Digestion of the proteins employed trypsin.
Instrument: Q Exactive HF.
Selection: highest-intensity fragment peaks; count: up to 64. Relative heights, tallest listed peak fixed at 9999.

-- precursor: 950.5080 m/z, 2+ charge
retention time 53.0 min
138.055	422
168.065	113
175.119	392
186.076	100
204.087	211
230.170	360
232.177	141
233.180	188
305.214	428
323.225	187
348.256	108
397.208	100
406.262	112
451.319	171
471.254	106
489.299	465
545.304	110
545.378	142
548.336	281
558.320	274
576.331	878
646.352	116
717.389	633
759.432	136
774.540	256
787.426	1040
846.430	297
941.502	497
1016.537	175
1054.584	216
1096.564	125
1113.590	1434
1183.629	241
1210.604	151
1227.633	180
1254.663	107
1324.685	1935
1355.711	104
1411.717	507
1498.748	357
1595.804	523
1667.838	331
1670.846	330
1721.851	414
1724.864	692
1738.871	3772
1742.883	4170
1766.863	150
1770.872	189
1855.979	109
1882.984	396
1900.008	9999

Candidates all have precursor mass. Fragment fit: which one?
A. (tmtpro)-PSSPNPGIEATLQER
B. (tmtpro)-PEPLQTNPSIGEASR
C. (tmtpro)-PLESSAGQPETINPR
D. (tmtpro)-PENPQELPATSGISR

Select A ((tmtpro)-PSSPNPGIEATLQER). Totals of matched b and y ions: 19 for A, 2 for B, 2 for C and 2 for D.

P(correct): 99%
Ion assignments: 175.119 y1, 545.304 y4, 646.352 y5, 717.389 y6, 846.430 y7, 1016.537 y9, 1113.590 y10, 1227.633 y11, 1324.685 y12, 1411.717 y13, 1498.748 y14, 489.299 b2, 576.331 b3, 787.426 b5, 941.502 b7, 1054.584 b8, 1183.629 b9, 1254.663 b10, 1355.711 b11, 471.254 y8-H2O++, 1096.564 y10-NH3, 1210.604 y11-NH3, 558.320 b3-H2O, 548.336 a3, 759.432 a5, 1900.008 parent, 397.208 int. PGIE, 305.214 cleaved tag